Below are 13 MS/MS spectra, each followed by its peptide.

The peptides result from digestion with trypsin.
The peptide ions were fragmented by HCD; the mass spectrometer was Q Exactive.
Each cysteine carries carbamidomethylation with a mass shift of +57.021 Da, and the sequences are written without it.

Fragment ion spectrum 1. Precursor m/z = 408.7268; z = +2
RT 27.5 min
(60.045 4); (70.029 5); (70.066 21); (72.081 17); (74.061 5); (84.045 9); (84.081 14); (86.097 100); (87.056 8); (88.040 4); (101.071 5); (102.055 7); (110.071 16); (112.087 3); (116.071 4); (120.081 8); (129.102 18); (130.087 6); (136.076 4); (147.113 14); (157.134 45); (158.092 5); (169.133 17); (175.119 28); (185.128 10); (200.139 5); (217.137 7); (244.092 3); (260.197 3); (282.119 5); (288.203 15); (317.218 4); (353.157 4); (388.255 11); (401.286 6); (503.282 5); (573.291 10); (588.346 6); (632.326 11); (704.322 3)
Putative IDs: {"ALEDAGLK": 0.99}
Chemical formula: C35H61N9O13 | Stretches of unproven order: A1-L2
Matched peaks:
y1: 147.113
y2: 260.197
y3: 317.218
y4: 388.255
y5: 503.282
y6: 632.326
b2: 185.128
y1-18: 129.102
y1-17: 130.087
a2: 157.134
internal DAG: 244.092
E-18 immonium: 84.045
K-17 immonium: 84.081
L/I immonium: 86.097
D immonium: 88.040
E immonium: 102.055

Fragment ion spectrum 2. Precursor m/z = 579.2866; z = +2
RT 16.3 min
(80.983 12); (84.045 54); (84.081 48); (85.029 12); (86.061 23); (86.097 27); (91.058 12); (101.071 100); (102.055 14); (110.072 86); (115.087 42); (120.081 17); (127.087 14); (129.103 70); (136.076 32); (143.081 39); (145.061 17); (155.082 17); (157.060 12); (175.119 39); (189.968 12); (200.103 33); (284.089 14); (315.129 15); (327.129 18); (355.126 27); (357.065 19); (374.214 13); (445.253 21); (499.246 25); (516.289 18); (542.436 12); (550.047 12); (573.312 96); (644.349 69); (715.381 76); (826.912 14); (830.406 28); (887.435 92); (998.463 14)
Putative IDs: {"AAQGDAAGAAQAR": 0.99}
Chemical formula: C45H76N18O18 | Stretches of unproven order: Q11-A12
Matched peaks:
y1: 175.119
y3: 374.214
y4: 445.253
y5: 516.289
y6: 573.312
y7: 644.349
y8: 715.381
y9: 830.406
y10: 887.435
b2: 143.081
y11-17: 998.463
y11-18^2: 499.246
a2: 115.087
internal AQ: 200.103
internal GDAA: 315.129
Q-17 immonium: 84.045
Q immonium: 101.071

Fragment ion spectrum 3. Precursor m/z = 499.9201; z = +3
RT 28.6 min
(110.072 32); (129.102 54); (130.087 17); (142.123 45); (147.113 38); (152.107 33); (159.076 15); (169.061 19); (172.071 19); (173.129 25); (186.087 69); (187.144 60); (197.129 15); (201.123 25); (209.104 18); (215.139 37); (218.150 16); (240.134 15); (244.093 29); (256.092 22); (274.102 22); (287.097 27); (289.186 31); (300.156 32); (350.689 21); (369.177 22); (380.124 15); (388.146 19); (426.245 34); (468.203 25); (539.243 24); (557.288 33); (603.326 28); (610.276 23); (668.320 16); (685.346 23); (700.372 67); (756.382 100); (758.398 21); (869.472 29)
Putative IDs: {"LTGNDQIAQMHAAK": 0.99}
Chemical formula: C62H104N20O21S | Stretches of unproven order: L1-T2, G3-Q6
Matched peaks:
y1: 147.113
y2: 218.150
y3: 289.186
y4: 426.245
y5: 557.288
y6: 685.346
y7: 756.382
y8: 869.472
b2: 215.139
y1-18: 129.102
y1-17: 130.087
y2-17: 201.123
y6-17: 668.320
b2-18: 197.129
b4-17: 369.177
a2: 187.144
internal TG: 159.076
internal GN: 172.071
internal HA: 209.104
internal DQ: 244.093
internal GND: 287.097
internal TGND: 388.146
internal AQMH: 468.203
H immonium: 110.072

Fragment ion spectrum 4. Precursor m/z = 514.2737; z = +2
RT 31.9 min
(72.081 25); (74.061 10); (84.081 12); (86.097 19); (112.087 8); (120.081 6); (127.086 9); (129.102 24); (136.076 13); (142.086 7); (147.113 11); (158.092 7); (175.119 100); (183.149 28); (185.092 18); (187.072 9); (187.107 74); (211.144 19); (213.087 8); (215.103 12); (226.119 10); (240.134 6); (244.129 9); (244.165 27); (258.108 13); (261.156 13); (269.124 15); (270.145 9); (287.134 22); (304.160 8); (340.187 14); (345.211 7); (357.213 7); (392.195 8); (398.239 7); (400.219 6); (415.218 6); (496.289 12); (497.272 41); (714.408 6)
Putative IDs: {"DPTNALATPK": 0.99}
Chemical formula: C44H74N12O16 | Stretches of unproven order: D1-P2, N4-A7
Matched peaks:
y1: 147.113
y2: 244.165
y3: 345.211
y7: 714.408
b2: 213.087
y1-18: 129.102
y4-18: 398.239
a2: 185.092
T immonium: 74.061
K-17 immonium: 84.081
L/I immonium: 86.097

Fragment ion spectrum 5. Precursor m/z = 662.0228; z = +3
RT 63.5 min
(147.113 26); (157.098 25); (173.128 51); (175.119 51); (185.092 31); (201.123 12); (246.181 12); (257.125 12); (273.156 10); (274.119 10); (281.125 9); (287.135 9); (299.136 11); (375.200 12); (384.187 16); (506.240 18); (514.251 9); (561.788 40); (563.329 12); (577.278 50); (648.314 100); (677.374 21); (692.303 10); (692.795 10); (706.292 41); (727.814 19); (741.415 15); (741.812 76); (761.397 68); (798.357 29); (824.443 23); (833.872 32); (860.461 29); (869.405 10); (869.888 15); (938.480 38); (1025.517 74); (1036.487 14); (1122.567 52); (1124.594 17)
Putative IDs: {"VKDPSLTPSAQVLAAMAER": 0.90}
Chemical formula: C85H146N24O28S | Stretches of unproven order: V1-T7, P8-Q11, A17-E18
Matched peaks:
y1: 175.119
y3: 375.200
y4: 506.240
y5: 577.278
y6: 648.314
y7: 761.397
y8: 860.461
b7: 741.415
b11: 1124.594
y2-17: 287.135
internal PSAQ: 384.187

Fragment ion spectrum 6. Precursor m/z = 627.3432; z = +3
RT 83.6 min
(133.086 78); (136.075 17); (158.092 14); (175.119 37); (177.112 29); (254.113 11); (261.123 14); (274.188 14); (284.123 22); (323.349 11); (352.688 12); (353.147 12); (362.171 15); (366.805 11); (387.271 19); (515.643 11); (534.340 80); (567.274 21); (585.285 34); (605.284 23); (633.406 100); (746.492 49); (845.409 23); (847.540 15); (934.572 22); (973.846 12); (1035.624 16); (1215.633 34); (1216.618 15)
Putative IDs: {"LPDASTPYTSTIVFLVR": 0.99}
Chemical formula: C87H138N20O26 | Stretches of unproven order: L1-T6, P7-Y8
Matched peaks:
y1: 175.119
y2: 274.188
y3: 387.271
y4: 534.340
y5: 633.406
y6: 746.492
y7: 847.540
y8: 934.572
y9: 1035.624
b6: 585.285
b8: 845.409
y1-17: 158.092
b6-18: 567.274
internal PY: 261.123
internal PDA: 284.123
internal TPY: 362.171
Y immonium: 136.075

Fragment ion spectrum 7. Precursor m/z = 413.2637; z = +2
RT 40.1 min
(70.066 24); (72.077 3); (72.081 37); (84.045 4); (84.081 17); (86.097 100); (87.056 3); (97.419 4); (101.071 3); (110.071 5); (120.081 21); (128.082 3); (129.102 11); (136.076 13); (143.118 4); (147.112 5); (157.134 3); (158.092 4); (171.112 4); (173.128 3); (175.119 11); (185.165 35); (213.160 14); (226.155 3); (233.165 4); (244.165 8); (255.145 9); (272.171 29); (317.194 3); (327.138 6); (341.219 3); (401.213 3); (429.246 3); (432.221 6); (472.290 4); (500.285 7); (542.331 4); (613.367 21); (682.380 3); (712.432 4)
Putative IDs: {"LVLVEPR": 0.99}
Chemical formula: C38H68N10O10 | Stretches of unproven order: none
Matched peaks:
y1: 175.119
y2: 272.171
y3: 401.213
y4: 500.285
y5: 613.367
y6: 712.432
b2: 213.160
y1-17: 158.092
y2-17: 255.145
a2: 185.165
P immonium: 70.066
V immonium: 72.081
E-18 immonium: 84.045
L/I immonium: 86.097

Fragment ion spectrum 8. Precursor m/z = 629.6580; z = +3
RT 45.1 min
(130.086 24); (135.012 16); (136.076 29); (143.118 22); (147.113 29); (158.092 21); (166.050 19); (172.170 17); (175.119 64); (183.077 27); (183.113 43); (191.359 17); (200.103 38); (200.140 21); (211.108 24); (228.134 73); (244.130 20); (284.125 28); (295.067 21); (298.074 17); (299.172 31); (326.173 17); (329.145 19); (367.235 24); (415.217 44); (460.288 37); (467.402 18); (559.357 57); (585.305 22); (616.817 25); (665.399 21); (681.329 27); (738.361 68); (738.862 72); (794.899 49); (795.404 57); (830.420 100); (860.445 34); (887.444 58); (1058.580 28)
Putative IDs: {"LNALNERTDGEDVATLR": 0.99}
Chemical formula: C77H131N25O30 | Stretches of unproven order: R7-D9, G10-D12, A14-L16
Matched peaks:
y1: 175.119
y4: 460.288
y5: 559.357
y8: 860.445
y11^2: 616.817
y12^2: 681.329
y13^2: 738.361
y14^2: 794.899
y15^2: 830.420
y16^2: 887.444
b2: 228.134
b3: 299.172
y1-17: 158.092
b2-17: 211.108
a2: 200.140
y13^2 M+1: 738.862
y14^2 M+1: 795.404

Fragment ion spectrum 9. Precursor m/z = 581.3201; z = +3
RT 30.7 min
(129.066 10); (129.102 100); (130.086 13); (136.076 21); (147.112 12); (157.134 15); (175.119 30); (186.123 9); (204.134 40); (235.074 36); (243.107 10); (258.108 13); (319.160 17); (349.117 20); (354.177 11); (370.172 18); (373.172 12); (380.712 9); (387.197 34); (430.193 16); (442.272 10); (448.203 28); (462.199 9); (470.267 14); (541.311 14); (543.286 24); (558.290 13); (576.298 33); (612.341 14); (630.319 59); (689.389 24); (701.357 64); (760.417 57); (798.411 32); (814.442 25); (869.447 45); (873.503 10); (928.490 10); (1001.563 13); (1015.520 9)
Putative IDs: {"KAGNVAAEGAIALKEDGK": 0.99}
Chemical formula: C74H128N22O26 | Stretches of unproven order: K1-V5
Matched peaks:
y1: 147.112
y2: 204.134
y3: 319.160
y4: 448.203
y5: 576.298
y6: 689.389
y7: 760.417
y7^2: 380.712
y8: 873.503
y10: 1001.563
b5: 470.267
b6: 541.311
b7: 612.341
b9: 798.411
b10: 869.447
y1-18: 129.102
y1-17: 130.086
y2-18: 186.123
y4-18: 430.193
y5-18: 558.290
b4-17: 354.177
internal AG: 129.066
internal AGN: 243.107
internal AEG: 258.108
internal KED: 373.172

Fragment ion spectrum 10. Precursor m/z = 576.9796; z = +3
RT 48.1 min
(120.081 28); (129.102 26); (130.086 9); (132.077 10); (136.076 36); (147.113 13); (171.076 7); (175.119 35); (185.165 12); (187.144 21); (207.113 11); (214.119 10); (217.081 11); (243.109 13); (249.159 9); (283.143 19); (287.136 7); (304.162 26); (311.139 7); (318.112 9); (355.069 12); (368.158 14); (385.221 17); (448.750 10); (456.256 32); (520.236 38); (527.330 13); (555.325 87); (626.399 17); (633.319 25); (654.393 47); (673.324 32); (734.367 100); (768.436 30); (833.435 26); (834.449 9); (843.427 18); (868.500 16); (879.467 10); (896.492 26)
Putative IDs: {"RLDAVVNQVTISEER": 0.99}
Chemical formula: C72H125N23O26 | Stretches of unproven order: R1-D3, S12-E13
Matched peaks:
y1: 175.119
y2: 304.162
y4: 520.236
y5: 633.319
y6: 734.367
y7: 833.435
b3: 385.221
b4: 456.256
b5: 555.325
b6: 654.393
b7: 768.436
b8: 896.492
b8^2: 448.750
y2-17: 287.136
b8-17: 879.467
a5: 527.330
a6: 626.399
a8: 868.500
internal VN: 214.119
internal SE: 217.081
internal NQ: 243.109

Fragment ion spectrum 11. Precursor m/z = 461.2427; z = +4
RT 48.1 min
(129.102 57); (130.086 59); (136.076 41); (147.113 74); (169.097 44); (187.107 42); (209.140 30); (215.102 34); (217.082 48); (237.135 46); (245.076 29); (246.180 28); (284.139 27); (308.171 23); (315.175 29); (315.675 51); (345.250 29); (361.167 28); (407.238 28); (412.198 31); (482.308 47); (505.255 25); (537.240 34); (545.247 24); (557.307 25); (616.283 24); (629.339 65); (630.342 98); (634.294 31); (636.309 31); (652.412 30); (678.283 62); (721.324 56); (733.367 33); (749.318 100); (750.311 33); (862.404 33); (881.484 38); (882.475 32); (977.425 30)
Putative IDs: {"VDEYRNALDNGLHVVK": 0.90}
Chemical formula: C80H128N24O26 | Stretches of unproven order: V1-D2, E3-L8, D9-N10, G11-L12
Matched peaks:
y1: 147.113
y2: 246.180
y3: 345.250
y4: 482.308
y6: 652.412
y8: 881.484
b2: 215.102
y1-18: 129.102
y1-17: 130.086
a2: 187.107
internal GLH: 308.171
internal GLHV: 407.238
internal YRNA: 505.255
Y immonium: 136.076

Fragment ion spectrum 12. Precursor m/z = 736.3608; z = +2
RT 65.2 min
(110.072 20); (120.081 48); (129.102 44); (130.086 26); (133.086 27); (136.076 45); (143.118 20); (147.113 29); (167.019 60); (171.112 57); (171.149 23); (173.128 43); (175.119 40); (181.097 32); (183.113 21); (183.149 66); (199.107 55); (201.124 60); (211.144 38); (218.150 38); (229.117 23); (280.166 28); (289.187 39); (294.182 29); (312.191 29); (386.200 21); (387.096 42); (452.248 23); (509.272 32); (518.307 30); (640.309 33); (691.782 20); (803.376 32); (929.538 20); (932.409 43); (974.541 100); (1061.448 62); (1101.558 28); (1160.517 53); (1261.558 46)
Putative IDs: {"LPTVEEYMGYAAK": 0.99}
Chemical formula: C67H102N14O21S | Stretches of unproven order: L1-P2
Matched peaks:
y1: 147.113
y2: 218.150
y3: 289.187
y4: 452.248
y5: 509.272
y6: 640.309
y7: 803.376
y8: 932.409
y9: 1061.448
y10: 1160.517
y11: 1261.558
b2: 211.144
b3: 312.191
y1-18: 129.102
y1-17: 130.086
y2-17: 201.124
b3-18: 294.182
a2: 183.149
internal PT-28: 171.112
internal PT-18: 181.097
internal PT: 199.107
internal VE: 229.117
Y immonium: 136.076

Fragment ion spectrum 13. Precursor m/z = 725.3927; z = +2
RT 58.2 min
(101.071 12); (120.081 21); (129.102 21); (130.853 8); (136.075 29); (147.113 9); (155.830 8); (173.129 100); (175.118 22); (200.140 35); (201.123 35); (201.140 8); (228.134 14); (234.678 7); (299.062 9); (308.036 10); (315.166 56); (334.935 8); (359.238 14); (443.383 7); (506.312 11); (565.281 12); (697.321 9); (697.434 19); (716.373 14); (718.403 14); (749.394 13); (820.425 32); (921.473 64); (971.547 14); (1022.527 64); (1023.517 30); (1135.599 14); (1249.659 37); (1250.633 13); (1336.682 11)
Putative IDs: {"TVNLTTANEFIAR": 0.90}
Chemical formula: C63H104N18O21 | Stretches of unproven order: T1-V2, N8-E9, I11-A12
Matched peaks:
y1: 175.118
y3: 359.238
y4: 506.312
y6: 749.394
y7: 820.425
y8: 921.473
y9: 1022.527
y10: 1135.599
y11: 1249.659
b2: 201.123
b3: 315.166
a2: 173.129
precursor-18^2: 716.373
internal NL-28: 200.140
internal NL: 228.134
F immonium: 120.081